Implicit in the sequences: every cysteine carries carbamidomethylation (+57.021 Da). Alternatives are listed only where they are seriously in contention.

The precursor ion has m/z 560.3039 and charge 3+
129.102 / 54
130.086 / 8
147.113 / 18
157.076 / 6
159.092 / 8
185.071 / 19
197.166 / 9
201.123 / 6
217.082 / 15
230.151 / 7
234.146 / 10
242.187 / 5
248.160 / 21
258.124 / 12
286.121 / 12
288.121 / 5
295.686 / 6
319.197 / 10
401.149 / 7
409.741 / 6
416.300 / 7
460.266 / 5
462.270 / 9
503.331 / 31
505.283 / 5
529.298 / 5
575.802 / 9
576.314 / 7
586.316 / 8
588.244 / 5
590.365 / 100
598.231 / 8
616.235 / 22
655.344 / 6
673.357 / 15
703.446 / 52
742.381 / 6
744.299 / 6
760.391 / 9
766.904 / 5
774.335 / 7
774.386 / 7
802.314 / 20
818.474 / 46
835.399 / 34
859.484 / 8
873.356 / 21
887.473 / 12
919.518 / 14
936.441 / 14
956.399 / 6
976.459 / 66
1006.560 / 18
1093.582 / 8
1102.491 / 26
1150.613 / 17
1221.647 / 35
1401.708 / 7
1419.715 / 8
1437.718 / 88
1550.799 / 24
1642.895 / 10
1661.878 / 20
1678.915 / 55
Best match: KISEAGSSTDLSSLRK (high)
Formula: C69H123N21O27; Mass error: +0.1 ppm; Intensity explained: 62%; Backbone bonds with an ion: 13 of 15; Precursor neutral mass: 1677.890 Da; Residues the ladder does not order: S3-E4, L14-R15
Peaks accounted for:
129.102  y1-H2O
130.086  y1-NH3
147.113  y1
201.123  internal-IS
217.082  internal-SE
242.187  b2
288.121  internal-SEA
295.686  y5++
409.741  y7++
416.300  y3
460.266  y8++
503.331  y4
529.298  b5
575.802  y11++
586.316  b6
590.365  y5
655.344  b7-H2O
673.357  b7
703.446  y6
742.381  b8-H2O
760.391  b8
766.904  b15++
818.474  y7
919.518  y8
976.459  b10
1006.560  y9
1093.582  y10
1150.613  y11
1221.647  y12
1419.715  y14-H2O
1437.718  y14
1550.799  y15

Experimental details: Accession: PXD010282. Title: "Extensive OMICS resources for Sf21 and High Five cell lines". The study's record names Spodoptera frugiperda and Trichoplusia ni. Conditions of this sample: strain: High Five; material: cells; extract: tryptic peptides, high pH reversed-phase prefractionated; method: MaxQuant Andromeda peak list, HCD FTMS. Digested with trypsin. These are deconvoluted peaks, so an ion of higher charge, the precursor included, can appear at its 1+ m/z.